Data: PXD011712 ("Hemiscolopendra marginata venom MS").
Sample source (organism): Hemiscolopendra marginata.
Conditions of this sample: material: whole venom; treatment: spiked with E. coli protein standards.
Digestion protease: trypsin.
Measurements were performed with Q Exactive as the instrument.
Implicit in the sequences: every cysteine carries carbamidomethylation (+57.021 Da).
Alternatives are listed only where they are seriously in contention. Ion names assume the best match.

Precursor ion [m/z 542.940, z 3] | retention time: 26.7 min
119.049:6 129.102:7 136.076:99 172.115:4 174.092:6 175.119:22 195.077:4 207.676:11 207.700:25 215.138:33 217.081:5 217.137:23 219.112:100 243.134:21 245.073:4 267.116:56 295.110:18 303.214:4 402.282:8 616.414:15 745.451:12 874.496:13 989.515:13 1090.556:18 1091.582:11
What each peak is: y1 +R at 175.12; y2 +K at 303.21; y3 +V at 402.28; y5 +TI at 616.41; y6 +E at 745.45; y7 +E at 874.50; y8 +D at 989.52; y9 +T at 1090.56; b2 +YM at 295.11; a2 at 267.12; int(TI) at 215.14; int(TD) at 217.08; int(IE) at 243.13; imm(Y) at 136.08
Likeliest peptide: YMIETDEETIVKR
How sure: 99%
Formula: C70H115N17O25S
Cleavages seen: 9 of 12
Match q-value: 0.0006
Source protein: SLPTX11 (A0A646QCQ6)
Measured neutral mass: 1625.798 Da